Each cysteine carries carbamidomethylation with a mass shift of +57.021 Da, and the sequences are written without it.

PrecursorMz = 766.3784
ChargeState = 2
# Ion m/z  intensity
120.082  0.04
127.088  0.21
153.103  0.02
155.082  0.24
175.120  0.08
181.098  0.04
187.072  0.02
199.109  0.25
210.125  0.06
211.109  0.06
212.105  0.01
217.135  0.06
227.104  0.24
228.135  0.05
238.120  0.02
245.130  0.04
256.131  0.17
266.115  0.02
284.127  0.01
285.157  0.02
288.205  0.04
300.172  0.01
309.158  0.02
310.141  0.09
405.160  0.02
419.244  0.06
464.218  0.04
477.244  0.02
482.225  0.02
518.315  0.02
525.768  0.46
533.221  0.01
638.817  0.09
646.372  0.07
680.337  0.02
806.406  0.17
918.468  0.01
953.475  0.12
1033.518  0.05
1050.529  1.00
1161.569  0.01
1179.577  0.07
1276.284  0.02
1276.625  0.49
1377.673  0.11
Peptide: GPTPEPFCQVMLR
Chance of being right: 99%
Modified residues: only the fixed ones; Chemical formula: C67H106N18O19S2; Share of listed intensity explained: 91%; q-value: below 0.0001; Neutral mass: 1530.742 Da; Stretches of unproven order: G1-P2
Peak identities:
y8: 1050.53
y10: 1276.63
y8++: 525.77
internal PT: 199.11
internal PE: 227.10
b2: 155.08
a2: 127.09
b3: 256.13
y6: 806.41
y7: 953.48
y11: 1377.67
y10++: 638.82
y1: 175.12
y9: 1179.58
y5: 646.37
internal PF-CO: 217.14
y3: 419.24
a3: 228.14
imm. F: 120.08
internal PT-H2O: 181.10
internal PF: 245.13
y2: 288.21
b5-H2O: 464.22
y11-H2O++: 680.34
b3-H2O: 238.12
y7++: 477.24
y4: 518.32
internal PFC: 405.16
b5: 482.23
internal PFCQ: 533.22
y9-H2O: 1161.57

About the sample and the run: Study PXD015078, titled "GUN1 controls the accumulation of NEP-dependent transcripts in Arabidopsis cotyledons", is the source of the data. The origin of the sample is Arabidopsis thaliana. Proteolytic enzyme: trypsin. Source instrument: Q Exactive.